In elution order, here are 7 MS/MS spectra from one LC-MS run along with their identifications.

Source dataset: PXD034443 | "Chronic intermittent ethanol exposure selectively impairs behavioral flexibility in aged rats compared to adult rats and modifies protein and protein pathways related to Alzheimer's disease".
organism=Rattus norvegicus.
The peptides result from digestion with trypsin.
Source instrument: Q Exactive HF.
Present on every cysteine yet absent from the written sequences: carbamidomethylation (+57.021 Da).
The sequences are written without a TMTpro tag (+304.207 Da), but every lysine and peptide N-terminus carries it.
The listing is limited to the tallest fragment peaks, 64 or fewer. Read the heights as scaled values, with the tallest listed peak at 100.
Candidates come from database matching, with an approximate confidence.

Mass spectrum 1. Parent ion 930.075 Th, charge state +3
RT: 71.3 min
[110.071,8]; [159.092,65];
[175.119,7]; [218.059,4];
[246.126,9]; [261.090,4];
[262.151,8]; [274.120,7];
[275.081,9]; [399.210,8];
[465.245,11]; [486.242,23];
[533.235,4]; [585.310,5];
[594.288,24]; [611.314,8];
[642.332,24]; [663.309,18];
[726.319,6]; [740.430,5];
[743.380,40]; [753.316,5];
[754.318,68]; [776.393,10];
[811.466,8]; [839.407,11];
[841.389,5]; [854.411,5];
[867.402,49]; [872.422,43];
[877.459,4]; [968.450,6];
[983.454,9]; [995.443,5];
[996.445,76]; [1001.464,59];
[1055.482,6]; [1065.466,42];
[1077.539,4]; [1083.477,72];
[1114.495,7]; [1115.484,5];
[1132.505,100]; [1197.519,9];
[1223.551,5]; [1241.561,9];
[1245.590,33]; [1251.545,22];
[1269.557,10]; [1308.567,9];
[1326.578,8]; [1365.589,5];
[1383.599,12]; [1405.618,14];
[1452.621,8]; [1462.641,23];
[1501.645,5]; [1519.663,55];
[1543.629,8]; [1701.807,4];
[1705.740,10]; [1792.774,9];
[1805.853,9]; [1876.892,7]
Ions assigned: {"175.119": "y1+", "262.151": "y2+", "399.210": "y3+", "486.242": "y4+", "585.310": "y5+", "642.332": "y6+", "743.380": "y7+", "872.422": "y8+", "1001.464": "y9+", "1132.505": "y10+", "1245.590": "y11+", "1405.618": "y12+", "1462.641": "y13+", "1519.663": "y14+", "1705.740": "y15+", "1792.774": "y16+", "465.245": "b1+", "594.288": "b2+", "754.318": "b3+", "867.402": "b4+", "996.445": "b5+", "1083.477": "b6+", "1269.557": "b7+", "1326.578": "b8+", "1383.599": "b9+", "1543.629": "b10+", "854.411": "y8-H2O+", "983.454": "y9-H2O+", "1114.495": "y10-H2O+", "1115.484": "y10-NH3+", "1501.645": "y14-H2O+", "1065.466": "b6-H2O+", "1251.545": "b7-H2O+", "1308.567": "b8-H2O+", "1365.589": "b9-H2O+", "726.319": "a3+", "839.407": "a4+", "968.450": "a5+", "1055.482": "a6+", "1241.561": "a7+", "218.059": "int(GC)", "246.126": "int(CI-CO)", "261.090": "int(ME)", "274.120": "int(CI)", "275.081": "int(GGC)", "110.071": "imm. H", "159.092": "imm. W"}
Peptide candidates: {"CECIESWGGCIMEETGVSHSR": "secure, 99%"}

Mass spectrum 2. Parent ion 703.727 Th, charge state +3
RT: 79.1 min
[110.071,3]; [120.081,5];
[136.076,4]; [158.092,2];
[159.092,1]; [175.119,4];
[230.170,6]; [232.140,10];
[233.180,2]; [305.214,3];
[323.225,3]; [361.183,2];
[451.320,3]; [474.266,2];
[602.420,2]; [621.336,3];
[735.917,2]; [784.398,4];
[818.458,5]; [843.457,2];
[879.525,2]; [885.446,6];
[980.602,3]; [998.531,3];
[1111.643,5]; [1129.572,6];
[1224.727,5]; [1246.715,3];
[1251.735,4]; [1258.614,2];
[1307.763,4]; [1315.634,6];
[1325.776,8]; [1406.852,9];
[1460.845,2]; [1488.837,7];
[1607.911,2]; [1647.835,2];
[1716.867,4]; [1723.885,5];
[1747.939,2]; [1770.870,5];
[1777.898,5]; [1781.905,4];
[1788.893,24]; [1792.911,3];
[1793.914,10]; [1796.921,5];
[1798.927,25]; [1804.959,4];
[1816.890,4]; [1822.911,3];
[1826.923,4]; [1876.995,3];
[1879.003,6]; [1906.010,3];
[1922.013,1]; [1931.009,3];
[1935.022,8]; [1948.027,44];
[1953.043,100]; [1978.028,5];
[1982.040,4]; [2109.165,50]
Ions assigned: {"175.119": "y1+", "232.140": "y2+", "361.183": "y3+", "474.266": "y4+", "621.336": "y5+", "784.398": "y6+", "885.446": "y7+", "998.531": "y8+", "1129.572": "y9+", "1258.614": "y10+", "1315.634": "y11+", "1747.939": "y12+", "980.602": "b4+", "1111.643": "b5+", "1224.727": "b6+", "1325.776": "b7+", "1488.837": "b8+", "818.458": "b9++", "158.092": "y1-NH3+", "1307.763": "b7-H2O+", "735.917": "b8-H2O++", "1460.845": "a8+", "2109.165": "p+", "120.081": "imm. F", "136.076": "imm. Y", "305.214": "whole tag"}
Peptide candidates: {"GKGEMLTYFLEGR": "secure, 99%"}

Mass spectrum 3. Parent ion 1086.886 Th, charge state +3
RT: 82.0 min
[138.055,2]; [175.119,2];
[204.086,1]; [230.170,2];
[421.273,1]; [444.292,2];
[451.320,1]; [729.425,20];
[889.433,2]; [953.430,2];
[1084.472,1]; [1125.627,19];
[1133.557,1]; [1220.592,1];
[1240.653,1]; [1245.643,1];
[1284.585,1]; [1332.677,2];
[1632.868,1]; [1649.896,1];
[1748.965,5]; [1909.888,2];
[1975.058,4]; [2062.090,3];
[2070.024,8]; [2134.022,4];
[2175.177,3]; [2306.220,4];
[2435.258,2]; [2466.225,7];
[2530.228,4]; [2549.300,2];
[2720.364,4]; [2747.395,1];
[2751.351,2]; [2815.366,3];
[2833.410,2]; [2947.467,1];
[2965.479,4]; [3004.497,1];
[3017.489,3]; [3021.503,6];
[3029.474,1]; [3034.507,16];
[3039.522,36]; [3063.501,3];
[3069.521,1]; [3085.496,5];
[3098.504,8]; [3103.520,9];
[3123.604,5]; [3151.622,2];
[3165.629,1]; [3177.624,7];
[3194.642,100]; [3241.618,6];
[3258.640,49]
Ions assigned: {"175.119": "y1+", "444.292": "y4+", "729.425": "y7+", "1125.627": "y11+", "1240.653": "y12+", "1649.896": "y16+", "1748.965": "y17+", "1975.058": "y19+", "2062.090": "y20+", "2175.177": "y21+", "2306.220": "y22+", "2435.258": "y23+", "2549.300": "y24+", "953.430": "b6+", "1084.472": "b7+", "1284.585": "b9+", "2134.022": "b17+", "2530.228": "b21+", "2815.366": "b24+", "1632.868": "y16-NH3+", "2833.410": "y27-CH4SO+", "889.433": "b6-CH4SO+", "1133.557": "b8-CH4SO+", "1220.592": "b9-CH4SO+", "2070.024": "b17-CH4SO+", "2466.225": "b21-CH4SO+", "2751.351": "b24-CH4SO+", "421.273": "a2+", "3258.640": "p+"}
Peptide candidates: {"GSM(+15.99)NNEMLSPEVGPVRDPLADGVEVLGR": "probable, 90%"}

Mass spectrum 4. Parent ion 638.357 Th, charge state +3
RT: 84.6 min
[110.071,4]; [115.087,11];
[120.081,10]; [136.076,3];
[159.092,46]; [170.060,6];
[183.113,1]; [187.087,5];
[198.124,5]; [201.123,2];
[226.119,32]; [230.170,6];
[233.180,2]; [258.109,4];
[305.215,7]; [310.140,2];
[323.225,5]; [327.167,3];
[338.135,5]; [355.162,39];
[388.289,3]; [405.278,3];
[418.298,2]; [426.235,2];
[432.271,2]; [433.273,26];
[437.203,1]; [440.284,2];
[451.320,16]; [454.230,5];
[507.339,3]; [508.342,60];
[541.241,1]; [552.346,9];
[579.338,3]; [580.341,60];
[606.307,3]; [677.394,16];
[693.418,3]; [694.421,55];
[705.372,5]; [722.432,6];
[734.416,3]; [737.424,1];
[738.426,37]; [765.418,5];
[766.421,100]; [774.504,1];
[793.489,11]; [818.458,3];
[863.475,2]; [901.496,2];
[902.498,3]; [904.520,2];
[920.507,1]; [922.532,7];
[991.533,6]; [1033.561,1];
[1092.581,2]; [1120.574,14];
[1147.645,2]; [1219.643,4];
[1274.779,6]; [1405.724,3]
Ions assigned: {"451.320": "y1+", "508.342": "y2+", "694.421": "y3+", "793.489": "y4+", "922.532": "y5+", "1147.645": "y7+", "433.273": "b1+", "580.341": "b2+", "766.421": "b3+", "863.475": "b4+", "991.533": "b5+", "1120.574": "b6+", "1219.643": "b7+", "1405.724": "b8+", "677.394": "y3-NH3+", "904.520": "y5-H2O+", "1033.561": "y6-NH3+", "405.278": "a1+", "552.346": "a2+", "738.426": "a3+", "1092.581": "a6+", "198.124": "int(PQ-CO)", "226.119": "int(PQ)", "258.109": "int(QE)", "355.162": "int(PQE)", "454.230": "int(PQEV)", "541.241": "int(WPQE)", "120.081": "imm. F", "159.092": "imm. W", "305.215": "whole tag"}
Peptide candidates: {"QFWPQEVWGK": "secure, 99%"}

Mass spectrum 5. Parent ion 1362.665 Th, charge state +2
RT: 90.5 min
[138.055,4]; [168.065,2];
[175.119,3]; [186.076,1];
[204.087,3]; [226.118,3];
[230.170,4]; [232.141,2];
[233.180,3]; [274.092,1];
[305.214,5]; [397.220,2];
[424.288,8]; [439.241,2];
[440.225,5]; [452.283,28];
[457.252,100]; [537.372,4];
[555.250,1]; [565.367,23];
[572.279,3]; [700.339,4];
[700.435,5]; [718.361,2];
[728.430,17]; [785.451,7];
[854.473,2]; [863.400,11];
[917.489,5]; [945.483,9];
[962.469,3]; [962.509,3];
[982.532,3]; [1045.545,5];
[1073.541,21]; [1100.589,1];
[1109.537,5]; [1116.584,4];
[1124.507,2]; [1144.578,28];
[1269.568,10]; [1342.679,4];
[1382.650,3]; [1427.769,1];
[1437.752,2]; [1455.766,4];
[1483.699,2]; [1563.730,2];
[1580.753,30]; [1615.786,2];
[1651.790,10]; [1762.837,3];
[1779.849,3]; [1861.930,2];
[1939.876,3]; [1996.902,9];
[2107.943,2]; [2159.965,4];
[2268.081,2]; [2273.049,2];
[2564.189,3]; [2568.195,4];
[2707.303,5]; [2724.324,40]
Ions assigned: {"175.119": "y1+", "232.141": "y2+", "457.252": "y4+", "572.279": "y5+", "700.339": "y6+", "863.400": "y7+", "962.469": "y8+", "1109.537": "y9+", "1269.568": "y10+", "1382.650": "y11+", "1483.699": "y12+", "1580.753": "y13+", "1651.790": "y14+", "1779.849": "y15+", "1939.876": "y16+", "1996.902": "y17+", "2159.965": "y18+", "2273.049": "y19+", "452.283": "b1+", "565.367": "b2+", "728.430": "b3+", "785.451": "b4+", "945.483": "b5+", "1073.541": "b6+", "1144.578": "b7+", "1342.679": "b9+", "1455.766": "b10+", "1615.786": "b11+", "1861.930": "b13+", "2268.081": "b16+", "439.241": "y4-H2O+", "440.225": "y4-NH3+", "555.250": "y5-NH3+", "1563.730": "y13-NH3+", "1437.752": "b10-H2O+", "424.288": "a1+", "537.372": "a2+", "700.435": "a3+", "917.489": "a5+", "1045.545": "a6+", "1116.584": "a7+", "1427.769": "a10+", "2724.324": "p+", "226.118": "int(PQ)", "718.361": "int(PTICFV)", "305.214": "whole tag"}
Peptide candidates: {"FLYGCQAPTICFVYQDPQGR": "secure, 99%"}

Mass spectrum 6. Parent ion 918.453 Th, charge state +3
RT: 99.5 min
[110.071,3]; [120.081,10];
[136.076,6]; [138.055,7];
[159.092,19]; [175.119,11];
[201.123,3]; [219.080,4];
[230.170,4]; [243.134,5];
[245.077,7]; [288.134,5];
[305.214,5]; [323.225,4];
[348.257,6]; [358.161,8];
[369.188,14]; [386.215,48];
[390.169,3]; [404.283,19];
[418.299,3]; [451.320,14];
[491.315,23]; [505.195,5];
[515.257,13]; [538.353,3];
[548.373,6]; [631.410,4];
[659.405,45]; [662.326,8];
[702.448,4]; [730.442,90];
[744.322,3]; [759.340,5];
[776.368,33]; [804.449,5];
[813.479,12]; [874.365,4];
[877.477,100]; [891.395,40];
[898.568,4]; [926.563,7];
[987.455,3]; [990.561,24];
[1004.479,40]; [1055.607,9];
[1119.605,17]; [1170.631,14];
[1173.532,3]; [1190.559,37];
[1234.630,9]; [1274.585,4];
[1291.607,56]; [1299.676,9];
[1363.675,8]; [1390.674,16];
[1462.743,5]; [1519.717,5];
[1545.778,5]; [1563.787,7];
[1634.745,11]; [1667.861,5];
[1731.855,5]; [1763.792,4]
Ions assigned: {"175.119": "y1+", "386.215": "y3+", "515.257": "y4+", "662.326": "y5+", "776.368": "y6+", "891.395": "y7+", "1004.479": "y8+", "1190.559": "y9+", "1291.607": "y10+", "1390.674": "y11+", "1519.717": "y12+", "1634.745": "y13+", "1763.792": "y14+", "404.283": "b1+", "491.315": "b2+", "659.405": "b4+", "730.442": "b5+", "877.477": "b6+", "990.561": "b7+", "1119.605": "b8+", "1234.630": "b9+", "1363.675": "b10+", "1462.743": "b11+", "1563.787": "b12+", "369.188": "y3-NH3+", "759.340": "y6-NH3+", "874.365": "y7-NH3+", "987.455": "y8-NH3+", "1173.532": "y9-NH3+", "1274.585": "y10-NH3+", "813.479": "b6-CH4SO+", "926.563": "b7-CH4SO+", "1055.607": "b8-CH4SO+", "1170.631": "b9-CH4SO+", "1299.676": "b10-CH4SO+", "1545.778": "b12-H2O+", "1731.855": "b13-H2O+", "631.410": "a4+", "702.448": "a5+", "201.123": "int(VT)", "219.080": "int(AM(+15.99))", "243.134": "int(LE)", "245.077": "int(ED)", "288.134": "int(TW)", "358.161": "int(LED)", "390.169": "int(M(+15.99)LE)", "505.195": "int(M(+15.99)LED)", "120.081": "imm. F", "159.092": "imm. W", "305.214": "whole tag"}
Peptide candidates: {"VSPAAM(+15.99)LEDEVTWLDNFEPNR": "secure, 99%"}

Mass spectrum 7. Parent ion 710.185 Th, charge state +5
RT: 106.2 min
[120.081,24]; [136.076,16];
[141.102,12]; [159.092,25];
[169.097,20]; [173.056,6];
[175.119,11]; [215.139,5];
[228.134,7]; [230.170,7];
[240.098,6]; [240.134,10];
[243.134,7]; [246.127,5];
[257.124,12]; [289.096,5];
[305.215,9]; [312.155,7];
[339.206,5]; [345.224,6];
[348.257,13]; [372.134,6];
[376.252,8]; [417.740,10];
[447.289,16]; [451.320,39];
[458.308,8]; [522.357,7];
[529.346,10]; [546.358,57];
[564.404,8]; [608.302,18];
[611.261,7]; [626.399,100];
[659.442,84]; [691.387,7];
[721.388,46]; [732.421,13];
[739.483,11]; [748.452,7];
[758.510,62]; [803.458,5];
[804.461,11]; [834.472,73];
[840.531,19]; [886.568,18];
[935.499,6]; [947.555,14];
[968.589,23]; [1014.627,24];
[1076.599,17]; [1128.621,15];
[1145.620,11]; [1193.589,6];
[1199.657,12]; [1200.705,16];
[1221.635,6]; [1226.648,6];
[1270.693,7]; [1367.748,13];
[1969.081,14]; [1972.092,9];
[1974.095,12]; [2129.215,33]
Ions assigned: {"175.119": "y1+", "345.224": "y3+", "458.308": "y4+", "529.346": "y5+", "626.399": "y6+", "739.483": "y7+", "840.531": "y8+", "968.589": "y10+", "1128.621": "y11+", "1199.657": "y12+", "1270.693": "y13+", "1367.748": "y14+", "376.252": "b1+", "447.289": "b2+", "546.358": "b3+", "659.442": "b4+", "758.510": "b5+", "886.568": "b6+", "1014.627": "b7+", "1200.705": "b8+", "348.257": "a1+", "141.102": "int(PA-CO)", "169.097": "int(PA)", "215.139": "int(LT)", "228.134": "int(VQ)", "240.134": "int(PAA)", "243.134": "int(EL)", "257.124": "int(QQ)", "289.096": "int(ACG)", "339.206": "int(PALG)", "136.076": "imm. Y", "159.092": "imm. W", "305.215": "whole tag"}
Peptide candidates: {"AAVLVQQWVSYADTELTPAACGATLPALGLR": "secure, 99%"}